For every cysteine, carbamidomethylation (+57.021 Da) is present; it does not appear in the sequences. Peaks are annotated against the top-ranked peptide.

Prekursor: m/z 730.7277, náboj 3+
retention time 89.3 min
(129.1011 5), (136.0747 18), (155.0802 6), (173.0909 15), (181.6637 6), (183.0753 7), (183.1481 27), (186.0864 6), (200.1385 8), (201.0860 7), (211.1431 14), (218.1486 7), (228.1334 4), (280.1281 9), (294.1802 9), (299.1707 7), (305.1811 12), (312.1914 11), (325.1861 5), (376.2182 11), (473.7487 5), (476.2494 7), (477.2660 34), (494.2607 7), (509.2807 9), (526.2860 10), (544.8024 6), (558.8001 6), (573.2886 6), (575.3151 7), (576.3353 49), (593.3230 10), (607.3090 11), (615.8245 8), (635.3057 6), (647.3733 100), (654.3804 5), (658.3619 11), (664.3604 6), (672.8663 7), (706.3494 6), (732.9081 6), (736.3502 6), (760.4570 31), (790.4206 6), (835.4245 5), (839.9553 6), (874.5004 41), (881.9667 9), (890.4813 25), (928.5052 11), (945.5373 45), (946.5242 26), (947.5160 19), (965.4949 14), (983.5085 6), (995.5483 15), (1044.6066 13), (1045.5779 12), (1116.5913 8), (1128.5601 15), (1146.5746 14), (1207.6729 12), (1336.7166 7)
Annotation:
218.1486 y2
305.1811 y3
376.2182 y4
477.2660 y5
576.3353 y6
647.3733 y7
760.4570 y8
874.5004 y9
945.5373 y10
1044.6066 y11
1207.6729 y12
1336.7166 y13
732.9081 y14²⁺
790.4206 y15²⁺
839.9553 y16²⁺
890.4813 y17²⁺
995.5483 y19²⁺
201.0860 b2
983.5085 b9
1146.5746 b10
129.1011 y1-H2O
200.1385 y2-H2O
928.5052 y10-NH3
881.9667 y17-NH3²⁺
183.0753 b2-H2O
280.1281 b3-H2O
494.2607 b5-H2O
593.3230 b6-H2O
965.4949 b9-H2O
1128.5601 b10-H2O
173.0909 a2
183.1481 internal-PL-CO
186.0864 internal-AN
211.1431 internal-PL
228.1334 internal-NL
294.1802 internal-PLT-H2O
299.1707 internal-ANL
312.1914 internal-PLT
526.2860 internal-PLTVD
654.3804 internal-PLTVDK
136.0747 imm. Y
Peptide call: EAPLTVDKEYVANLAVTASAK
How sure: near certain, 99%
Modified residues: none | Formula: C97H160N24O33 | Calculated mass: 2189.1580 Da | Precursor mass error: +1.5 ppm | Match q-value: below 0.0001 | Taxon: Mycobacterium tuberculosis | Neutral mass: 2189.161 Da | Order not fixed by the main ion series: E1-A2, P3-L4, A20-K21

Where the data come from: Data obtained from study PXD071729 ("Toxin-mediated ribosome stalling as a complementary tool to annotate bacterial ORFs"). organism=Mycobacterium tuberculosis H37Rv. Protein cleavage by trypsin. The instrument used was Orbitrap Eclipse.